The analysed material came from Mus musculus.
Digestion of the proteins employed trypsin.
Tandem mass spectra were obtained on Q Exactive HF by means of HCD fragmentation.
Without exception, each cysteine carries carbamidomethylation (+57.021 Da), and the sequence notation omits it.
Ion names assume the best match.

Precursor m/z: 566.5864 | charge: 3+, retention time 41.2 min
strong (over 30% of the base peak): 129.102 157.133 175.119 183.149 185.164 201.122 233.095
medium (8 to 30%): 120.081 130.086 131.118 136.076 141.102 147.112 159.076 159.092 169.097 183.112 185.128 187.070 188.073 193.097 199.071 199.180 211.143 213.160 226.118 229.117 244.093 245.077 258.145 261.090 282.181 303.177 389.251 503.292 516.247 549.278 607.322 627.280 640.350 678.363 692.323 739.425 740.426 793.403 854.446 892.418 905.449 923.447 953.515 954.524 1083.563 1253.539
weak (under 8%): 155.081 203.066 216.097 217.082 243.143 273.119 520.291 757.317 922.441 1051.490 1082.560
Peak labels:
157.133	a2
129.102	y1-H2O
147.112	y1
185.128	b2
607.322	y5
130.086	y1-NH3
159.092	immonium W
793.403	y6
1253.539	y10
389.251	y3
627.280	y10++
520.291	y4
1051.490	y8
757.317	y12++
922.441	y7
First choice: AIMESDEEWSMNKK, probability 99%
Formula: C71H112N18O26S2 | Theoretical neutral mass: 1696.7437 Da | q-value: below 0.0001 | From protein: CWF19-like protein 2 (Cwf19l2, Q8BG79) | Position in protein: 781-794 | Organism: Mus musculus | Measured neutral mass: 1696.737 Da
Apparently also in the isolation window: LVTGGGEEVDVHSLGAR [z=3] - y1 175.119, b2 213.160, y3 303.177, y5 503.292, y6 640.350, y7 739.425, y8 854.446, y9 953.515, y10 1082.560